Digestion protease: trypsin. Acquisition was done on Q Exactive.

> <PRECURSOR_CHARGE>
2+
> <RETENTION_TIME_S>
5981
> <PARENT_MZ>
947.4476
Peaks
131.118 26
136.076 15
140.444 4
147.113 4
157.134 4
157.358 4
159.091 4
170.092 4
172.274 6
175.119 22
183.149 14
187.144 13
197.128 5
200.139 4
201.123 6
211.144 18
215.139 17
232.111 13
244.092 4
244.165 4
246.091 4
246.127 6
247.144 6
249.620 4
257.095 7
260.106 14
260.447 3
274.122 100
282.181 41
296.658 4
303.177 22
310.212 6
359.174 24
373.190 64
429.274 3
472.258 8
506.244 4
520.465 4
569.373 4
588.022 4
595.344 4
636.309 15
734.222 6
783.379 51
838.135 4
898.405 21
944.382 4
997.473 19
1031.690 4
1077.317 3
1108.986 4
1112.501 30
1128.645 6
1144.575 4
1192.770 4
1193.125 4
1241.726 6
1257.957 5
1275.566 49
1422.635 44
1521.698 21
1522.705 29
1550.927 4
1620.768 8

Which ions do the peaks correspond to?
136.076 (immonium Y); 175.119 (y_1+); 232.111 (internal-C[Carbamidomethyl]V-CO); 246.127 (a_2+); 247.144 (internal-VF); 260.106 (internal-C[Carbamidomethyl]V); 274.122 (b_2+); 303.177 (y_2+); 359.174 (internal-C[Carbamidomethyl]VV); 373.190 (b_3+); 472.258 (b_4+); 506.244 (internal-C[Carbamidomethyl]VVF); 636.309 (y_5+); 783.379 (y_6+); 898.405 (y_7+); 997.473 (y_8+); 1112.501 (y_9+); 1275.566 (y_10+); 1422.635 (y_11+); 1521.698 (y_12+); 1522.705 (y_12+ iso1); 1620.768 (y_13+)

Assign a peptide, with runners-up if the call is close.
1. LC[Carbamidomethyl]VVFYDVDFGFEQR | confident, 99%

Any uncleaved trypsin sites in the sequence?
No.